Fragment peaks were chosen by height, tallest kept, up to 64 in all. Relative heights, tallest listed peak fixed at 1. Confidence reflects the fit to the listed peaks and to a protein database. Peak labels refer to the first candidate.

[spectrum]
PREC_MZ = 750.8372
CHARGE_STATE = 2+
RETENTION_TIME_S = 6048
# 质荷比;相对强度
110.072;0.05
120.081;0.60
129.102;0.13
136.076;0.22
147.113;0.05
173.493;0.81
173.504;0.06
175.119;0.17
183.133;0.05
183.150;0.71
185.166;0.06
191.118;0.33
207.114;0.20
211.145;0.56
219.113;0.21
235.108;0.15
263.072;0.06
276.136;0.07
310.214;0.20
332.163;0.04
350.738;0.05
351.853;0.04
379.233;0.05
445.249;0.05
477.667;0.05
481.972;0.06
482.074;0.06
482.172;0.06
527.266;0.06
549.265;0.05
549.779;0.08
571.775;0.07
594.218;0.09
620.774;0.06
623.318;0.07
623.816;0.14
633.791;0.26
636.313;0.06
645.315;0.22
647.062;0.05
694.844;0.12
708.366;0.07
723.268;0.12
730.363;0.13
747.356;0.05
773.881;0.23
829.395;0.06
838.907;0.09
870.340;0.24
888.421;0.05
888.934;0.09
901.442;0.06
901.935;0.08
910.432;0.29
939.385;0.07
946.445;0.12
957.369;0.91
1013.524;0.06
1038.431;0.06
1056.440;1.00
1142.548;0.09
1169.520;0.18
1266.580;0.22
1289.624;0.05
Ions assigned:
y1 +R 175.119
y4 +EC(cm)E 594.218
y5 +E 723.268
y6 +F 870.340
y7 +S 957.369
y8 +V 1056.440
y9 +I 1169.520
y10 +P 1266.580
y10^2 633.791
b2 +YA 235.108
b3 +P 332.163
b4 +I 445.249
y8-18 1038.431
a2 207.114
internal-PI-28 183.150
internal-PI 211.145
internal-PIV 310.214
imm F 120.081
imm Y 136.076
Candidate: YAPIVSFEEC(cm)ER (confidence 0.99)
Modified residues: carboxymethylation on C10; Elemental formula: C66H97N15O23S; Explained intensity: 55%; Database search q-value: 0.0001; Protein: Uveal autoantigen with coiled-coil domains and ankyrin repeats (UACA, Q9BZF9); Residues: 985-996; Residues the ladder does not order: Y1-A2, E9-E11

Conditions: The sample was prepared from Homo sapiens. Sample conditions: material: immortalized podocytes, streptavidin pulldown; treatment: BioID bait Cdc42; genotype: wild type. enzyme=trypsin. Acquisition was done on Orbitrap Fusion.